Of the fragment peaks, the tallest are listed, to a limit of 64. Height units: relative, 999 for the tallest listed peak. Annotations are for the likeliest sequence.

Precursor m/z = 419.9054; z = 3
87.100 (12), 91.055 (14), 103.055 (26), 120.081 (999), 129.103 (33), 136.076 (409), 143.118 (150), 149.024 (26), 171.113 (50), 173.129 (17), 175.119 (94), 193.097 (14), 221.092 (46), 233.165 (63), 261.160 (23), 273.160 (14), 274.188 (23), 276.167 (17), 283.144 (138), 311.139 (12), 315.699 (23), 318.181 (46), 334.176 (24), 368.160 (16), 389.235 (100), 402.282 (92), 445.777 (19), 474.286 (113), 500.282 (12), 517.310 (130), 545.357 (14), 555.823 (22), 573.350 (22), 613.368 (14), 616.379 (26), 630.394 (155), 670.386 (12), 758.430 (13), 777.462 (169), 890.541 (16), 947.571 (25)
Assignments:
120.081 immonium F
136.076 immonium Y
143.118 int. GL-CO
171.113 int. GL
175.119 y1
193.097 int. YG-CO
221.092 int. YG
233.165 int. LF-CO
261.160 int. LF
274.188 y2
283.144 a2
311.139 b2
315.699 y5²⁺
318.181 int. GLF
334.176 int. YGL
368.160 b3
389.235 y6²⁺
402.282 y3
445.777 y7²⁺
474.286 y8²⁺
500.282 y4-NH3
517.310 y4
555.823 y9²⁺
613.368 y5-NH3
630.394 y5
777.462 y6
890.541 y7
947.571 y8
Sequence: FYGLFLDKVR
How sure: confident, 99%
Formula: C62H92N14O14
Monoisotopic mass: 1256.6917 Da
Mass error: +2.1 ppm
Share of listed intensity explained: 92%
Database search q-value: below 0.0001
Protein's organism: Myxococcus xanthus
Residues whose order the peaks leave open: none

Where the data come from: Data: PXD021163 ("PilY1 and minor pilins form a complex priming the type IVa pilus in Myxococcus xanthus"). The sample under study is from Myxococcus xanthus DK 1622. The sample: strain: DK1622 derivative. Digestion of the proteins employed trypsin. MS/MS acquired on Q Exactive.